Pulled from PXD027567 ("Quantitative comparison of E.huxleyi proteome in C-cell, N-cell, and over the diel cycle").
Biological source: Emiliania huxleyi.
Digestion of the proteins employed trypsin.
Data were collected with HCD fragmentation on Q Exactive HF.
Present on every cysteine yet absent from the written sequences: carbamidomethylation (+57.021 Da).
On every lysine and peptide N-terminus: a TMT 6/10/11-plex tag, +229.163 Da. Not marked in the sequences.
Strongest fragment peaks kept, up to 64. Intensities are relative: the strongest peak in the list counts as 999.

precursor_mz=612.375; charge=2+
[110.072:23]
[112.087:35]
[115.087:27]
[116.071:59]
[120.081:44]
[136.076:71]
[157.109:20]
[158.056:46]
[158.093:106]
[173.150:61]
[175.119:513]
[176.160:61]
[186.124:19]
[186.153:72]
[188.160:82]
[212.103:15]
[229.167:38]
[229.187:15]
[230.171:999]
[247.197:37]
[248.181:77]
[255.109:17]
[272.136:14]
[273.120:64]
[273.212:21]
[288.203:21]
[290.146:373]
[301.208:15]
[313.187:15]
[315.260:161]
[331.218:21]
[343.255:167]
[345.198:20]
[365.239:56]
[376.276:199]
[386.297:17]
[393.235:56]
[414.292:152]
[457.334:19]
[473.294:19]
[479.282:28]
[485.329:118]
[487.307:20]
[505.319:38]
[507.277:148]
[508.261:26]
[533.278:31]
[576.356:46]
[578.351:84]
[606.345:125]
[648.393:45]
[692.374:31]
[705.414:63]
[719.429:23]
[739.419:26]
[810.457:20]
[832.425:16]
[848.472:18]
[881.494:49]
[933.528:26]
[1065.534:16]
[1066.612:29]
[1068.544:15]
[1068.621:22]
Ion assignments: y1 at 376.276, y2 at 505.319, y3 at 576.356, y4 at 739.419, y5 at 810.457, y6 at 881.494, b1 at 343.255, b2 at 414.292, b3 at 485.329, b4 at 648.393, b5 at 719.429, b6 at 848.472, y2-H2O at 487.307, a1 at 315.260, a2 at 386.297, a3 at 457.334, imm. Y at 136.076, tag ion at 230.171
Candidate: IAAYAEK 99%
Mods: only the fixed ones
Elemental formula: C51[13C]8H96N10[15N]2O15
Monoisotopic mass: 1222.7327 Da
Backbone bonds with an ion: 6 of 6
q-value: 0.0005
Measured neutral mass: 1222.735 Da
Order taken from the database: none